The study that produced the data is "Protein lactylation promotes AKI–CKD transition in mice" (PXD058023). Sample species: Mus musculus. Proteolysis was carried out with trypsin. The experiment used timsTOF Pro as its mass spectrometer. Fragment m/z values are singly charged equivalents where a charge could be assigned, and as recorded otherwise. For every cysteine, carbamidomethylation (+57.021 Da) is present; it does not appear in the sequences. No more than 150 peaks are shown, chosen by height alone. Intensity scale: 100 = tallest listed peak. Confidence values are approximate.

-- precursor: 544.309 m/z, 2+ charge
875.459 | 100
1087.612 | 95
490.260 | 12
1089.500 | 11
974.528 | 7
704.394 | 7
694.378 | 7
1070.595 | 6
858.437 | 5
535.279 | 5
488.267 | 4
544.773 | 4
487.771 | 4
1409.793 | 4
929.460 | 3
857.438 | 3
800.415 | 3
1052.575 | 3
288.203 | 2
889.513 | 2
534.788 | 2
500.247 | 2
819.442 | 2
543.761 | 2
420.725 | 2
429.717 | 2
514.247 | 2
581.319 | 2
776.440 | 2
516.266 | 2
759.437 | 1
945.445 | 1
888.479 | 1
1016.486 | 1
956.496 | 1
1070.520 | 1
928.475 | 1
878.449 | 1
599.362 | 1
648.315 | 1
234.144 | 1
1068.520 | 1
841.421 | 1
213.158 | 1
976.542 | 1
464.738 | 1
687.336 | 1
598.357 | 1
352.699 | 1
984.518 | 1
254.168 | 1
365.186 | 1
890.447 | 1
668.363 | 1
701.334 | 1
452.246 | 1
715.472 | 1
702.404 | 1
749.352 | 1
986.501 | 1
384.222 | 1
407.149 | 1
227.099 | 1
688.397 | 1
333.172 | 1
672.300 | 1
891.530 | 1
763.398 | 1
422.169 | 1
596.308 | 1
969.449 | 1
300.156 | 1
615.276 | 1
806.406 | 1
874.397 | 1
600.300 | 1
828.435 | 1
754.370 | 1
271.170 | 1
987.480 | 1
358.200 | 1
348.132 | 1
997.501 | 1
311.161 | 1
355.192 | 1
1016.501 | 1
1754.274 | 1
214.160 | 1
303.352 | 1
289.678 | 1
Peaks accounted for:
288.20: y2 +LR
490.26: y4 +SD
704.39: y5 +K(hib)
352.70: y5 2+
875.46: y7 +GN
974.53: y8 +V
487.77: y8 2+
213.16: b2 +LV
384.22: b4 +GN
598.36: b5 +K(hib)
800.42: b7 +SD
858.44: y7-NH3
429.72: y7-NH3 2+
668.36: b6-NH3
1087.61: prec
214.16: b2 M+1
Interpretation: LVGNK(hib)SDLR
Estimated confidence: strong, 90%
Modifications: hydroxyisobutyrylation on K5
Molecular formula: C46H82N14O16
Backbone bonds with an ion: 5 of 8
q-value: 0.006
Peptide ends: one end was not made by the enzyme
Order taken from the database: G3-N4, S6-D7, L8-R9